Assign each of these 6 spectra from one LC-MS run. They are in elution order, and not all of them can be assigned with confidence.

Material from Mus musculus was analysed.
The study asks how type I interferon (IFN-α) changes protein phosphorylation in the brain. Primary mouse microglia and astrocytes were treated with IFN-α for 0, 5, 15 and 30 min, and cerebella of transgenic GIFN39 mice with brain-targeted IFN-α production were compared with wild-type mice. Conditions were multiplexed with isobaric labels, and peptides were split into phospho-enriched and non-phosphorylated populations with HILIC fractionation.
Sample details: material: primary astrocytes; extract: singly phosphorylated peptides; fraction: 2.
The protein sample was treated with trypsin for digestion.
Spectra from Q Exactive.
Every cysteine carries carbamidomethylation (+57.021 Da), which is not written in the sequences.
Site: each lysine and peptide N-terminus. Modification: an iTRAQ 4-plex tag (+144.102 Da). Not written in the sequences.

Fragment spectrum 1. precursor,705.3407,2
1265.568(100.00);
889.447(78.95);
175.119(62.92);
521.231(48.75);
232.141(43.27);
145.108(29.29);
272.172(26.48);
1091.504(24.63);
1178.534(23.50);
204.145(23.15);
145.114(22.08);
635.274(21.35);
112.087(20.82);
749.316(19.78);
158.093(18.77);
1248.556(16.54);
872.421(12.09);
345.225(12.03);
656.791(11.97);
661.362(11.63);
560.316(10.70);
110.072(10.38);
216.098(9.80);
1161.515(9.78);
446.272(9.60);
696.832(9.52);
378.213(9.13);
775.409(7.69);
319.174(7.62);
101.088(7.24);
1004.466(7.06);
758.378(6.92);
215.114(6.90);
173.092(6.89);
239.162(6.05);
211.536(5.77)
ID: SSSDNNTNTLGR
Certainty: 0.99
Monoisotopic mass: 1408.6664 Da | Share of listed intensity explained: 72% | Species: Mus musculus | Residues the ladder does not order: none
Annotated peaks: 889.447 = y8, 175.119 = y1, 521.231 = b4, 232.141 = b1, 145.108 = tag ion, 1091.504 = y10, 1178.534 = b10, 204.145 = a1, 635.274 = b5, 112.087 = imm R-NH3, 749.316 = b6, 158.093 = y1-NH3, 872.421 = y8-NH3, 345.225 = y3, 661.362 = y6, 560.316 = y5, 216.098 = int(NT), 1161.515 = b10-NH3, 446.272 = y4, 696.832 = parent-NH3(2+), 378.213 = a3, 775.409 = y7, 319.174 = b2, 1004.466 = y9, 758.378 = y7-NH3, 215.114 = y2-NH3

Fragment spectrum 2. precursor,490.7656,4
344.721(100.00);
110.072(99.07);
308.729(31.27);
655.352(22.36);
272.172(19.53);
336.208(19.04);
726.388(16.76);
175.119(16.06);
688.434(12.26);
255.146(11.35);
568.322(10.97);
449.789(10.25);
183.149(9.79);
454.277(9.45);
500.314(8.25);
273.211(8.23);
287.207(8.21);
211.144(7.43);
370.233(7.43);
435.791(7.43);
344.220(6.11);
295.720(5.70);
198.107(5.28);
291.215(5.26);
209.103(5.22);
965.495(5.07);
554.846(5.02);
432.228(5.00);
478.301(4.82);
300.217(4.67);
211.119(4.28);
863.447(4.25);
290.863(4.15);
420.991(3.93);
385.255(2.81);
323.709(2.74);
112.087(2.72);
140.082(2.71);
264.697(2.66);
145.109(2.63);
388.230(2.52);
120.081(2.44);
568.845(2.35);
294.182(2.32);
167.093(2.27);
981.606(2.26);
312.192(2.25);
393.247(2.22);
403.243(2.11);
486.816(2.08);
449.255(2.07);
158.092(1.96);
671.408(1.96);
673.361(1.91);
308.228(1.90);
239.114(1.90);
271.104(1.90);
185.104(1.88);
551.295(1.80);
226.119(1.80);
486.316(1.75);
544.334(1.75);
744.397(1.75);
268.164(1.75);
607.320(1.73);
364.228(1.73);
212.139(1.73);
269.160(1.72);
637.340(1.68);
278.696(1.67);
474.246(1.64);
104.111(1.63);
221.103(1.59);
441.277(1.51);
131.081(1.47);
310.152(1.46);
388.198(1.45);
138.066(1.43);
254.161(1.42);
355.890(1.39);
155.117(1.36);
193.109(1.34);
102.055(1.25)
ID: RKDPLTHASNS(ph)LPR
Certainty: 0.98
Monoisotopic mass: 1959.0295 Da | Share of listed intensity explained: 73% | Species: Mus musculus | Residues the ladder does not order: R1-K2, S9-S11
Annotated peaks: 344.721 = b3(2+), 110.072 = imm H, 655.352 = y6-H3PO4, 272.172 = y2, 336.208 = b3-NH3(2+), 726.388 = y7-H3PO4, 175.119 = y1, 688.434 = b3, 255.146 = y2-NH3, 568.322 = y5-H3PO4, 449.789 = b5(2+), 183.149 = int(PL-CO), 454.277 = y4-H3PO4, 500.314 = b6(2+), 287.207 = b2(2+), 211.144 = int(PL), 209.103 = int(HA), 432.228 = y8-H3PO4(2+), 211.119 = int(TH-CO), 863.447 = y8-H3PO4, 385.255 = y3, 112.087 = imm R-NH3, 145.109 = tag ion, 388.230 = int(KD), 568.845 = b7(2+), 294.182 = int(PLT-H2O), 981.606 = b6-H2O, 312.192 = int(PLT), 393.247 = b4(2+), 403.243 = b8(3+), 158.092 = y1-NH3, 671.408 = b3-NH3, 239.114 = int(TH), 607.320 = int(PLTHAS), 278.696 = b2-NH3(2+), 221.103 = int(TH-H2O), 441.277 = b5-NH3(2+), 310.152 = int(THA), 254.161 = y2-H2O

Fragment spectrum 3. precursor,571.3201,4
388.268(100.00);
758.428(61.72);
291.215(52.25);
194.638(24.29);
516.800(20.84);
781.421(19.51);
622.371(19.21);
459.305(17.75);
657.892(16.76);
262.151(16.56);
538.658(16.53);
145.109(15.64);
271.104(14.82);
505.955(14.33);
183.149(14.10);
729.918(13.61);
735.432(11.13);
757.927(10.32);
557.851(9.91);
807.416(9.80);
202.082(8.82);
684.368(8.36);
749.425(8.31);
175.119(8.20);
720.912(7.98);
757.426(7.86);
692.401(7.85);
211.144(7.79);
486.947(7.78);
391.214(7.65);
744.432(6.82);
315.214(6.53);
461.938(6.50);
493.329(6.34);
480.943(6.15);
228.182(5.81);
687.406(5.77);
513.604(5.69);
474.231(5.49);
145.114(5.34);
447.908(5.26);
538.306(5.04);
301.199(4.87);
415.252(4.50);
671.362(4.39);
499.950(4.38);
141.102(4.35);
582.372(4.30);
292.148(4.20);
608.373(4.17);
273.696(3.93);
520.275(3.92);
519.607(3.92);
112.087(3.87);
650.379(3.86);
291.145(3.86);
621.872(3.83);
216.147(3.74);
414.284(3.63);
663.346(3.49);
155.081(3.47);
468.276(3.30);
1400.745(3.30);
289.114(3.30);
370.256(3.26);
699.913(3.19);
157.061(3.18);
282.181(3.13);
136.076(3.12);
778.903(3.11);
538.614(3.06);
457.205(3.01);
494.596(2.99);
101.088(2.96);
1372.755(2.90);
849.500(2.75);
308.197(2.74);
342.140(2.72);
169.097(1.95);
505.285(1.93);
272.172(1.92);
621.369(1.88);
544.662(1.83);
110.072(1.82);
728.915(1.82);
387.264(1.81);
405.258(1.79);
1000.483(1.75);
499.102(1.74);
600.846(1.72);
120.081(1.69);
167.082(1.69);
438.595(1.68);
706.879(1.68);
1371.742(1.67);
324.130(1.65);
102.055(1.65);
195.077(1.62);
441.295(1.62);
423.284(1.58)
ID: KVS(ph)KQEEASGGPLAPK
Certainty: 0.99
Monoisotopic mass: 2281.2530 Da | Share of listed intensity explained: 53% | Species: Mus musculus | Residues the ladder does not order: K1-E7, S9-G10, P12-L13
Annotated peaks: 388.268 = y2, 758.428 = b11-H3PO4(2+), 291.215 = y1, 194.638 = y2(2+), 622.371 = b7-H3PO4(2+), 459.305 = y3, 657.892 = b8-H3PO4(2+), 145.109 = tag ion, 183.149 = int(PL-CO), 729.918 = b10-H3PO4(2+), 557.851 = b6-H3PO4(2+), 807.416 = b11(2+), 202.082 = int(SGG), 211.144 = int(PL), 493.329 = b5-H3PO4(2+), 447.908 = b7(3+), 671.362 = b7(2+), 141.102 = int(AP-CO), 519.607 = b10(3+), 155.081 = int(GP), 370.256 = y2-H2O, 282.181 = int(PLA), 778.903 = b10(2+), 538.614 = b11(3+), 169.097 = int(AP), 706.879 = b8(2+), 102.055 = imm E, 441.295 = y3-H2O

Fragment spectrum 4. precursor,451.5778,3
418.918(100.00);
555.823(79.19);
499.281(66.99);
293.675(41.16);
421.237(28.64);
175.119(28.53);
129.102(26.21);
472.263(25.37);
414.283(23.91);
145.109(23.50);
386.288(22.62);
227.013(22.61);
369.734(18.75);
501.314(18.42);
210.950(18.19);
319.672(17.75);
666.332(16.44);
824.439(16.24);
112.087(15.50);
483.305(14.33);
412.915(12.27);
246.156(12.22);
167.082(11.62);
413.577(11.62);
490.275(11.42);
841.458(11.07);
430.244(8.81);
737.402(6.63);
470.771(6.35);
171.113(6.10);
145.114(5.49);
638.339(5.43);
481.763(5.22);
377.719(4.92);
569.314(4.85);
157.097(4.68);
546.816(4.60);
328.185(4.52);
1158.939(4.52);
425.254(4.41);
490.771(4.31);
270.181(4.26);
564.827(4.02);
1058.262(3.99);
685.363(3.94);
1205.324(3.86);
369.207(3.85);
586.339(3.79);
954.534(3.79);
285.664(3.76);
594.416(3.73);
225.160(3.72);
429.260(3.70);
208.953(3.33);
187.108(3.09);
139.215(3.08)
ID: LGVSVS(ph)PSRAR
Certainty: 0.99
Monoisotopic mass: 1351.7095 Da | Share of listed intensity explained: 59% | Species: Mus musculus | Residues the ladder does not order: L1-V3, V5-S6, P7-R9
Annotated peaks: 418.918 = parent-H3PO4(3+), 499.281 = y10-H3PO4(2+), 293.675 = y5(2+), 421.237 = y8-H3PO4(2+), 175.119 = y1, 129.102 = int(GV-CO), 472.263 = y4-NH3, 414.283 = b3, 145.109 = tag ion, 386.288 = a3, 501.314 = b4, 112.087 = imm R-NH3, 483.305 = b4-H2O, 246.156 = y2, 841.458 = y8-H3PO4, 470.771 = y9-H3PO4(2+), 377.719 = y7-H3PO4(2+), 569.314 = y5-NH3, 157.097 = int(GV), 328.185 = y6-H3PO4(2+), 586.339 = y5, 187.108 = int(VS)

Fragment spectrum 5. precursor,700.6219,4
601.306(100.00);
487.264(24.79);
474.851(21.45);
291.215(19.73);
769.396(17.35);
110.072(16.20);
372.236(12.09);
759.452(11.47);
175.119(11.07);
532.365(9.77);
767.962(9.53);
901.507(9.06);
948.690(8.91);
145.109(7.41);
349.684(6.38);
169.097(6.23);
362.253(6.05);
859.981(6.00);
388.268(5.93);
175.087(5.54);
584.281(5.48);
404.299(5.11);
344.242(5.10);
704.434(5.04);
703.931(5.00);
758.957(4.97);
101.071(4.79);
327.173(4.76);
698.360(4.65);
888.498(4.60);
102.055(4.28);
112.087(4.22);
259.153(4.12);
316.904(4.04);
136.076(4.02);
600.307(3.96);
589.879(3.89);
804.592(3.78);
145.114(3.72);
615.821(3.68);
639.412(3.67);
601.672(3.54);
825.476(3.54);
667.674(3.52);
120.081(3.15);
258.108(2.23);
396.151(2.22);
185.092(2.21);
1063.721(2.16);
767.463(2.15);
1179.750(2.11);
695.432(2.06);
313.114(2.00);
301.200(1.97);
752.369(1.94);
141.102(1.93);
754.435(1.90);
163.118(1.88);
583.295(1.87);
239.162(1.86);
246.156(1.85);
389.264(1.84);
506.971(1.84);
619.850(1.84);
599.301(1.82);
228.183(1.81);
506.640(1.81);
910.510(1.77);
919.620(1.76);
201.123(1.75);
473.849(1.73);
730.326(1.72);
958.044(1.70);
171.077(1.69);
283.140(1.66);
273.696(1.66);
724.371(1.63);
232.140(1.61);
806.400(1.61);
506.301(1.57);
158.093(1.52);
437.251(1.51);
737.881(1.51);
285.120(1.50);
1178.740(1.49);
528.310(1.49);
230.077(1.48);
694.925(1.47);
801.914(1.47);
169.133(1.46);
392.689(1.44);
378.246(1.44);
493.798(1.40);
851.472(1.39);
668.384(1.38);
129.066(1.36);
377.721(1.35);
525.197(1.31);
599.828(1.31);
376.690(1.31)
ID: GGIDNPAITS(ph)DQEVDDKKIK
Certainty: 0.80
Alternative assignments: GGIDNPAIT(ph)SDQEVDDKKIK [0.20]
Species: Mus musculus
Annotated peaks (best match): 601.306 = b5, 487.264 = b4, 474.851 = y4(2+), 291.215 = y1, 769.396 = b7, 372.236 = b3, 759.452 = y9-NH3(2+), 532.365 = y5(2+), 767.962 = y9(2+), 948.690 = y4, 145.109 = tag ion, 169.097 = int(PA), 859.981 = y11-H3PO4(2+), 584.281 = b5-NH3, 404.299 = y2, 344.242 = a3, 704.434 = y8(2+) iso1, 703.931 = y8(2+), 758.957 = y9-H2O(2+), 101.071 = imm Q, 698.360 = b6, 102.055 = imm E, 259.153 = b2, 316.904 = y4(3+), 589.879 = y6(2+), 639.412 = y7(2+), 825.476 = y10(2+), 258.108 = int(QE), 1063.721 = y5, 1179.750 = y6 iso1, 695.432 = y8-H2O(2+) iso1, 752.369 = b7-NH3, 141.102 = int(PA-CO), 583.295 = b5-H2O, 910.510 = y12-H3PO4(2+), 283.140 = int(NPA), 1178.740 = y6, 230.077 = int(DN), 694.925 = y8-H2O(2+)

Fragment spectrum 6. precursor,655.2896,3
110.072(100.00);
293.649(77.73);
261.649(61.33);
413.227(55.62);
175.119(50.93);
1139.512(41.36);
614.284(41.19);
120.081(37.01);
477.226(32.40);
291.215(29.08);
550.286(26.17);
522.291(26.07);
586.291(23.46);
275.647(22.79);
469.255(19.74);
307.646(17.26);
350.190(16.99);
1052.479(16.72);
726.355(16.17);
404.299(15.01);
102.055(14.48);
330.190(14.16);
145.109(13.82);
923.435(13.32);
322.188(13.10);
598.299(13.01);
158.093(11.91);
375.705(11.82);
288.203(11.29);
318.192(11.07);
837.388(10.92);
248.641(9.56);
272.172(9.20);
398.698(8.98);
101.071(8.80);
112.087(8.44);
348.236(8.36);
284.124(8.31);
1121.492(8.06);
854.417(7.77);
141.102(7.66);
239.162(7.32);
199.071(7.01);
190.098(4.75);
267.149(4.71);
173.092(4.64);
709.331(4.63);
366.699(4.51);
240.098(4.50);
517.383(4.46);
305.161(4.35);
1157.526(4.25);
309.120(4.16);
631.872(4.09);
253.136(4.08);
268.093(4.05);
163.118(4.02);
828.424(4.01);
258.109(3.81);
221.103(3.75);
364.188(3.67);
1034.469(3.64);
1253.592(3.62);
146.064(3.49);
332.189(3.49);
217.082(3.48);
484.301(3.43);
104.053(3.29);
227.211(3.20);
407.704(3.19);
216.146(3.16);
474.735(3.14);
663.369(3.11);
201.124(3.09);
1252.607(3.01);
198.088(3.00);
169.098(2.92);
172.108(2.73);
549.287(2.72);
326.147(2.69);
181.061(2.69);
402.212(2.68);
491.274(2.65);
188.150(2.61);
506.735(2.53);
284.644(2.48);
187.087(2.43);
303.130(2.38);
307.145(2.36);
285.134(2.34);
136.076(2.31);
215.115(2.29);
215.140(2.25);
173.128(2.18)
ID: ANM(ox)HISES(ph)QQEFFR
Certainty: 0.98
Monoisotopic mass: 1962.8417 Da | Share of listed intensity explained: 59% | Species: Mus musculus | Residues the ladder does not order: E7-S8
Annotated peaks: 110.072 = imm H, 413.227 = b3-CH4SO, 175.119 = y1, 1139.512 = y9-H3PO4, 614.284 = b4, 120.081 = imm F, 477.226 = b3, 550.286 = b4-CH4SO, 586.291 = a4, 469.255 = y3, 307.646 = b4(2+), 1052.479 = y8-H3PO4, 726.355 = y5, 102.055 = imm E, 330.190 = b2, 145.109 = tag ion, 923.435 = y7-H3PO4, 322.188 = y2, 598.299 = y4, 158.093 = y1-NH3, 837.388 = y6-NH3, 398.698 = b6-H2O(2+), 101.071 = imm Q, 112.087 = imm R-NH3, 854.417 = y6, 199.071 = int(SE-H2O), 709.331 = y5-NH3, 240.098 = int(QE-H2O), 305.161 = y2-NH3, 258.109 = int(QE), 364.188 = b5(2+), 217.082 = int(SE), 104.053 = imm M, 407.704 = b6(2+), 216.146 = b1, 663.369 = b5-CH4SO, 201.124 = int(IS), 1252.607 = y10-H3PO4, 188.150 = a1, 506.735 = b8-H3PO4(2+), 173.128 = int(IS-CO)